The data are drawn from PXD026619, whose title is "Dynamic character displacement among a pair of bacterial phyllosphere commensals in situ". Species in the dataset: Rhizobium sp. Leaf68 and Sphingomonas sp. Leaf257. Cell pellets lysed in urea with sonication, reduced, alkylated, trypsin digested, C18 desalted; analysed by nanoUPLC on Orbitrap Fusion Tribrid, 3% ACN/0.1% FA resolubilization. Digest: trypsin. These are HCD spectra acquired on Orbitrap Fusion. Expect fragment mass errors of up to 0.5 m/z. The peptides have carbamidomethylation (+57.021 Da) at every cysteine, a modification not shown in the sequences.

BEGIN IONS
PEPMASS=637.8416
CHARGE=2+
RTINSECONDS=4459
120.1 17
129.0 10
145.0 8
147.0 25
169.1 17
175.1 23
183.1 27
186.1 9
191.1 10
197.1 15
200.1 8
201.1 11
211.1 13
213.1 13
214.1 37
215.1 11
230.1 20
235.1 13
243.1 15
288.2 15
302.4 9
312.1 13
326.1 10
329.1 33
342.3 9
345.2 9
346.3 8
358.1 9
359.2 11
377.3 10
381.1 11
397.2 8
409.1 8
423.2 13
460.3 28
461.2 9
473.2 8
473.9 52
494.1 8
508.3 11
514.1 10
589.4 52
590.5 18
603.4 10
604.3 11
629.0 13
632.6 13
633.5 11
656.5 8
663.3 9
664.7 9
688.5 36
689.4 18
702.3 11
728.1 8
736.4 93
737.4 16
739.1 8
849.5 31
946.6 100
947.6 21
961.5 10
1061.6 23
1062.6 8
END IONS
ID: VNDPLFETALR
Confidence: 99%
Chemical formula: C57H91N15O18
Precursor mass error: +1.6 ppm
Backbone bonds with an ion: 9 of 10
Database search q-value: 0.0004
Order taken from the database: V1-N2
Marked peaks: 175.1 (y(1)) | 288.2 (y(2)) | 359.2 (y(3)) | 460.3 (y(4)) | 589.4 (y(5)) | 736.4 (y(6)) | 849.5 (y(7)) | 946.6 (y(8)) | 473.9 (y(8)^2+) | 1061.6 (y(9)) | 214.1 (b(2)) | 329.1 (b(3)) | 197.1 (b(2)-NH3) | 312.1 (b(3)-NH3) | 409.1 (b(4)-NH3) | 186.1 (a(2)) | 629.0 (parent-H2O^2+) | 120.1 (imm. F) | 461.2 (y(4) M+1) | 590.5 (y(5) M+1) | 737.4 (y(6) M+1) | 947.6 (y(8) M+1) | 1062.6 (y(9) M+1)